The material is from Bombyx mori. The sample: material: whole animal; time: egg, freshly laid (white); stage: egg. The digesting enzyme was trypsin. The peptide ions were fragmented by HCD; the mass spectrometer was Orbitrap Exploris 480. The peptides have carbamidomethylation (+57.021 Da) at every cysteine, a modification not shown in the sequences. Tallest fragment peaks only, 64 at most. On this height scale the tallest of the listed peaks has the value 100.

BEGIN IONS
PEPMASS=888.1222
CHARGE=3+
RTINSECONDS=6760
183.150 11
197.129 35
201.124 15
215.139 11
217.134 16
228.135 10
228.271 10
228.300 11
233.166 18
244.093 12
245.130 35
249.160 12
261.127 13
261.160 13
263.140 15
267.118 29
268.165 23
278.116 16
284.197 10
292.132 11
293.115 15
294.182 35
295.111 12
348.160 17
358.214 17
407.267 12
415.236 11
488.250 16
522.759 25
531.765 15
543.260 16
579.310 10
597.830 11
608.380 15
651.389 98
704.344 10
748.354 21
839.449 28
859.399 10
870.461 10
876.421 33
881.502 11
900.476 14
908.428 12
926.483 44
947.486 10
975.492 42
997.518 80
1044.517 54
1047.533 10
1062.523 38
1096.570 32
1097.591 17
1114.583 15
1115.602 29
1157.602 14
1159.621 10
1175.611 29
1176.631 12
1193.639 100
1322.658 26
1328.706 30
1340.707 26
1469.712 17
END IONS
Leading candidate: KVYNQDQVSIM[+15.9949]FPVASGMPFIFK
Match confidence: 0.99
Other possibilities: none close
PTMs: oxidation on M11; Molecular formula: C124H188N28O33S2; Error: +4.2 ppm; Cleavage: one end was not made by the enzyme; Order taken from the database: K1-Q7, P13-V14, G17-M18, P19-F20, F22-K23
Annotated peaks: y11 1193.639, y5 651.389, y9 997.518, b9-18 1044.517, y8 926.483, b8 975.492, b9 1062.523, int(PV) 197.129, int(FP) 245.130, y2 294.182, b7 876.421, int(M[+15.9949]F-28) 267.118, b10 1175.611, y7 839.449, y12 1340.707, b9-18^2+ 522.759, int(PVA) 268.165, int(FI-28) 233.166, int(PFI) 358.214, int(SIM[+15.9949]) 348.160, b12 1469.712, int(YN) 278.116, int(FP-28) 217.134, b8^2+ 488.250, int(PVASGM) 543.260, int(SI) 201.124, b9^2+ 531.765, int(VY) 263.140, b10-18 1157.602, int(IM[+15.9949]) 261.127, int(FI) 261.160, y3 407.267, int(QD) 244.093, int(M[+15.9949]F) 295.111, int(FPVA) 415.236, b7-17 859.399, int(QV) 228.135